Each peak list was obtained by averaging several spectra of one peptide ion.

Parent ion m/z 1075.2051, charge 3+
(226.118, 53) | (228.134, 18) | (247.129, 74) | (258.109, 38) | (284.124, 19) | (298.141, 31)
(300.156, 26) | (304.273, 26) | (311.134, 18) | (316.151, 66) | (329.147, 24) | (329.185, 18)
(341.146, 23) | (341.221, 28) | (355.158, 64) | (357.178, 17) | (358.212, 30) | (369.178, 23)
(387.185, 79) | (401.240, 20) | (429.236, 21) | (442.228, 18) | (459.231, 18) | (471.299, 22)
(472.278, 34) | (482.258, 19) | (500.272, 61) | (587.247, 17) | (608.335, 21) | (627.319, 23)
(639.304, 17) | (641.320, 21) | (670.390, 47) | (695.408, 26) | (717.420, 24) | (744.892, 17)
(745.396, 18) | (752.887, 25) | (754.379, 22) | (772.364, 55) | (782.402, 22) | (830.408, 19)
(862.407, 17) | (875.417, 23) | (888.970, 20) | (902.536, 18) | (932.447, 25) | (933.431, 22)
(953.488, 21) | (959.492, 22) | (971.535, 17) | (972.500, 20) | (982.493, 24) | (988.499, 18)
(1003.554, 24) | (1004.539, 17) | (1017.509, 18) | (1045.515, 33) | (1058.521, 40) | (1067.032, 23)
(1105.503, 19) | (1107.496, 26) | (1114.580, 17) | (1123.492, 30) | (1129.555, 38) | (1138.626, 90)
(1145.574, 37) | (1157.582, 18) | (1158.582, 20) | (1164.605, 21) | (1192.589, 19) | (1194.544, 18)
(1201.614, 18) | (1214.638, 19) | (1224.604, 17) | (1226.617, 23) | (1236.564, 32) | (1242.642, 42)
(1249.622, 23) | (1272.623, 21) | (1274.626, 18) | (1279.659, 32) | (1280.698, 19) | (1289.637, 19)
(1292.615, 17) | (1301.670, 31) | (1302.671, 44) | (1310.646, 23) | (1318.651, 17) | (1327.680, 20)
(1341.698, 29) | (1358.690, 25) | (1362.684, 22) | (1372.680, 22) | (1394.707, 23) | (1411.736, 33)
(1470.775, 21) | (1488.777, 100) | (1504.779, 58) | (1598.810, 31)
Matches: {"LSDIAPTM[Oxidation]LSLMGMEIPQEM[Oxidation]TGKPLFIVE": "65%", "LSDIAPTM[Oxidation]LSLMGM[Oxidation]EIPQEMTGKPLFIVE": "10%", "LSDIAPTM[Oxidation]LSLM[Oxidation]GMEIPQEMTGKPLFIVE": "5%", "LSDIAPTMLSLM[Oxidation]GMEIPQEM[Oxidation]TGKPLFIVE": "5%"}
These differ only in where the modification sits.
Explained peaks, taking the likeliest candidate:
y2 247.129
y6 717.420
y8 902.536
y11 1279.659
y13 1504.779
y13^2 752.887
y24^2 1362.684
b3 316.151
b4 429.236
b5 500.272
b10 1045.515
b11 1158.582
b12 1289.637
y17-NH3^2 959.492
b3-H2O 298.141
b5-H2O 482.258
a4 401.240
a5 472.278
int DIA 300.156
int PQE 355.158
int PLF 358.212
int SDIA 387.185
int PTM[Oxidation]L 459.231
int PLFI 471.299

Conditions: This one is from Escherichia coli. Dissociation method: HCD.